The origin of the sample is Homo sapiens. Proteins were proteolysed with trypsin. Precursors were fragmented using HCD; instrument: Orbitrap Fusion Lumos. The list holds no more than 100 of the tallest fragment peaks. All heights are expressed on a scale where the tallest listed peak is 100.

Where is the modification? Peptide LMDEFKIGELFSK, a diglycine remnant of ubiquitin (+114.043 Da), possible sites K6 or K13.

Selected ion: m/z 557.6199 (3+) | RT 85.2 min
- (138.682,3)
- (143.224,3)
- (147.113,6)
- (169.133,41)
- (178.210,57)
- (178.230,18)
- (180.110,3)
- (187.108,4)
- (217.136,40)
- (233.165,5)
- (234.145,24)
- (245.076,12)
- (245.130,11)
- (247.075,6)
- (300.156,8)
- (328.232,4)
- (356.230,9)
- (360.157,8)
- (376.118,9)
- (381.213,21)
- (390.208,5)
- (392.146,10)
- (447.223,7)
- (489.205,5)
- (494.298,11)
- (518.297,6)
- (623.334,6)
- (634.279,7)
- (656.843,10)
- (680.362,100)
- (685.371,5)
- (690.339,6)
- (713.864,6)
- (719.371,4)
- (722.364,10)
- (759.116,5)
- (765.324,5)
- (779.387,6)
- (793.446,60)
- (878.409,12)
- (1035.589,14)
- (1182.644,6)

The modification must be on K6, not on K13, to fit y2+ at 234.145, y6+ at 680.362 and y7+ at 793.446. So it is K6: LMDEFK[+114.0429]IGELFSK.

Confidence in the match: confident, 99%
Fragment annotation: 680.36 is y6+ | 793.45 is y7+ | 217.14 is a2+ | 234.15 is y2+ | 381.21 is y3+ | 1035.59 is y8+ | 878.41 is b6+ | 245.08 is int DE | 245.13 is b2+ | 494.30 is y4+ | 392.15 is int DEF | 376.12 is int MDE | 356.23 is int K[+114.0429]I | 360.16 is b3+ | 300.16 is int IGE | 447.22 is int GELF | 634.28 is int DEFK[+114.0429] | 147.11 is y1+ | 518.30 is y8++ | 1182.64 is y9+ | 713.86 is y11++ | 247.08 is int MD | 779.39 is y12++ | 623.33 is y5+ | 489.21 is b4+ | 719.37 is b11++ | 328.23 is int K[+114.0429]I-CO